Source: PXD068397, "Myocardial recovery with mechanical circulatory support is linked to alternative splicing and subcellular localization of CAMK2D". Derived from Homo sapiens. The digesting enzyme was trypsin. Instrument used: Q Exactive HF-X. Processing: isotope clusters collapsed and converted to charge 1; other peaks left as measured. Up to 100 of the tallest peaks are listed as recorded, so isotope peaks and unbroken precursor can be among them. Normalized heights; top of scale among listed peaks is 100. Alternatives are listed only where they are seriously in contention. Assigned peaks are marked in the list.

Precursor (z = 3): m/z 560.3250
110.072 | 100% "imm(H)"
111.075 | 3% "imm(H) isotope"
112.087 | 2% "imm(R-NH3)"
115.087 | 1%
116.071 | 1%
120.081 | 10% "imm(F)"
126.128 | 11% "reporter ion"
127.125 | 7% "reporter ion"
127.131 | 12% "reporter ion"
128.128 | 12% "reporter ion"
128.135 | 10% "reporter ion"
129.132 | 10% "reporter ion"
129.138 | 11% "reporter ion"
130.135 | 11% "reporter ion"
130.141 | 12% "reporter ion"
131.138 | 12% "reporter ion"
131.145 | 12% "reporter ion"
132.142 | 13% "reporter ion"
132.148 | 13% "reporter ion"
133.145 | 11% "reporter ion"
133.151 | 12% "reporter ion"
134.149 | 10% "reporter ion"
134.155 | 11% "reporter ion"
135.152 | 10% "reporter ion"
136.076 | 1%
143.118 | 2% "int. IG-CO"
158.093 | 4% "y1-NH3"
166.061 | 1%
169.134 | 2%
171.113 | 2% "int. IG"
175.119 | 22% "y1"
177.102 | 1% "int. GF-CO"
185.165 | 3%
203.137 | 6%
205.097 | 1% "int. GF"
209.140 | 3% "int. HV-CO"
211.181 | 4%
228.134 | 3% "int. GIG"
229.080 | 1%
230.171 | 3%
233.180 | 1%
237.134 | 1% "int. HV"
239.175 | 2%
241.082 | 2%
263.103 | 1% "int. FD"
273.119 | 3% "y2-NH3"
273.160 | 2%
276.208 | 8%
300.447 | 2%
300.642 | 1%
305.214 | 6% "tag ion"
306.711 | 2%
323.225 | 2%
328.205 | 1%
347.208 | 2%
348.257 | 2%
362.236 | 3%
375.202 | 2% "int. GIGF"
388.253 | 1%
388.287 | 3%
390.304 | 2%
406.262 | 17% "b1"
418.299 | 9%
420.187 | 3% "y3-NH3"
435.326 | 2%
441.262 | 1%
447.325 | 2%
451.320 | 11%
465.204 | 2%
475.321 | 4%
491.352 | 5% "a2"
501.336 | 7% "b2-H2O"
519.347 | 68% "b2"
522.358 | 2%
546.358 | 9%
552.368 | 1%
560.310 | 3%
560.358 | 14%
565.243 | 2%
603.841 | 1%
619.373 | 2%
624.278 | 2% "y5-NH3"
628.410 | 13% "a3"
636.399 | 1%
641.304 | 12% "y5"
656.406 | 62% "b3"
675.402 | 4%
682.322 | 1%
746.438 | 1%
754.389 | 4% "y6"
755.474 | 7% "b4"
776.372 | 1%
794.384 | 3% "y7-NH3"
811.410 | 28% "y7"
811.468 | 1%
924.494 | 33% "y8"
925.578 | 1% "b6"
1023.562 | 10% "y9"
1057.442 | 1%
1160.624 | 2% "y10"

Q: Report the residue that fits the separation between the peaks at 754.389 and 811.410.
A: The gap comes to 57.021. The residue that fits is glycine (G), residue mass 57.021.

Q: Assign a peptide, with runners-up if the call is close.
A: [+304.2071]-TLHVIGIGFFDR
Certainty: 99%

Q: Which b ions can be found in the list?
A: b1, b2, b3, b4 and b6.

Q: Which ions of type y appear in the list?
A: y1, y5, y6, y7, y8, y9 and y10.